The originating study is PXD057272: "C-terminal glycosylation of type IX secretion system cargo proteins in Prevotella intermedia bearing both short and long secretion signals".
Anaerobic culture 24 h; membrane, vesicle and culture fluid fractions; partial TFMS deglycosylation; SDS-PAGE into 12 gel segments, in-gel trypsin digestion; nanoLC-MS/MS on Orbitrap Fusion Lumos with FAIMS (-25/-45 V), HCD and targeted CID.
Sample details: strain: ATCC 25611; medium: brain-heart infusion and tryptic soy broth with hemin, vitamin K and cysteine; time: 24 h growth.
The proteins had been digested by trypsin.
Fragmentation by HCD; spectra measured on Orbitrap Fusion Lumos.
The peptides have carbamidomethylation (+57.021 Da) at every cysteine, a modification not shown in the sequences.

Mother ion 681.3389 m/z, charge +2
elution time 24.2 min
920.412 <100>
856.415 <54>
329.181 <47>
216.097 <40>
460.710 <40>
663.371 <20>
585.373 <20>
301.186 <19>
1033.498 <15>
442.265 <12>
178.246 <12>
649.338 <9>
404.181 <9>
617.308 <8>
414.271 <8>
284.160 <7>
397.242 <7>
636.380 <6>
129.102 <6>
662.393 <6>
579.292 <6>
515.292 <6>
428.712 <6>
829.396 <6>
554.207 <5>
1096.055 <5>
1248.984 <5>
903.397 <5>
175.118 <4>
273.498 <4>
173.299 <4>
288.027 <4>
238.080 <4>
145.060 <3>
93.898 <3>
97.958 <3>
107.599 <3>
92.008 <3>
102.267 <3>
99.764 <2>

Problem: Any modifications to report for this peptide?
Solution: Yes - oxidation on M10.

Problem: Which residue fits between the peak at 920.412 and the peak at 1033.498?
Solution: With a residue mass of 113.084, leucine or isoleucine (L/I) matches the gap of 113.086.

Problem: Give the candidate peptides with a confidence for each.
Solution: SGALLPEDKM(+15.99)ER - 0.99

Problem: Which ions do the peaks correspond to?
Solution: 145.060 is b2 | 175.118 is y1 | 216.097 is b3 | 301.186 is a4 | 329.181 is b4 | 414.271 is a5 | 428.712 is y7-CH4SO²⁺ | 442.265 is b5 | 460.710 is y7²⁺ | 515.292 is y4-CH4SO | 579.292 is y4 | 649.338 is precursor-CH4SO²⁺ | 856.415 is y7-CH4SO | 920.412 is y7 | 1033.498 is y8

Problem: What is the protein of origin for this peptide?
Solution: Dipeptidyl carboxypeptidase (CTI16_11090, A0AAJ3RHV7), residues 178 to 189; the same sequence is also encoded elsewhere (other genes: 4).

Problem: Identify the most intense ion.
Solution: That's y7 at m/z 920.412, in other words the last 7 residues (PEDKMER), charge 1+.